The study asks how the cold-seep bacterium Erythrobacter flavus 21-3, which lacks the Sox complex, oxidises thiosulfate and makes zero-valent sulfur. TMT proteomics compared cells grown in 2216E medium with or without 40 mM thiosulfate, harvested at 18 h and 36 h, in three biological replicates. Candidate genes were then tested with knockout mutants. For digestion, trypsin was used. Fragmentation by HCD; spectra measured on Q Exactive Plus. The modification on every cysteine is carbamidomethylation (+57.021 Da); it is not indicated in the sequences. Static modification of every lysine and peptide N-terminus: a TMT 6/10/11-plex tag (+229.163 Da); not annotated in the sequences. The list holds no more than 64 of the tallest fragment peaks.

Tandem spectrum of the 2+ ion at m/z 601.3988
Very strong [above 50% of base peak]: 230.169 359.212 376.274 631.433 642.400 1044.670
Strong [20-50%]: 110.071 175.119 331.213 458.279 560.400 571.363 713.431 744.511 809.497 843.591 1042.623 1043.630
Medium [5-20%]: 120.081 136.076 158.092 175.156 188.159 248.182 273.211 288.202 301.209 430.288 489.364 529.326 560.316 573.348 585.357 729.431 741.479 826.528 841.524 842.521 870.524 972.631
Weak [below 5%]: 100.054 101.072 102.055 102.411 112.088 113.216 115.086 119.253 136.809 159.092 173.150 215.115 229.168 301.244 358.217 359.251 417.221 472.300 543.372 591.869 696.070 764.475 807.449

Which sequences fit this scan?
{"EVIAALK": 0.99}

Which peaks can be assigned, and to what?
230.169 [intact tag], 359.212 [b1], 642.400 [b4], 631.433 [y4], 376.274 [y1], 458.279 [b2], 571.363 [b3], 331.213 [a1], 713.431 [b5], 560.400 [y3], 744.511 [y5], 843.591 [y6], 489.364 [y2], 430.288 [a2], 826.528 [b6], 102.055 [immonium E], 359.251 [y1-NH3], 543.372 [a3]

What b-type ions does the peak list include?
b1, b2, b3, b4, b5 and b6.

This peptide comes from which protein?
Phosphate-specific transport system accessory protein PhoU (phoU, A0A222EYP7), residues 83 to 89.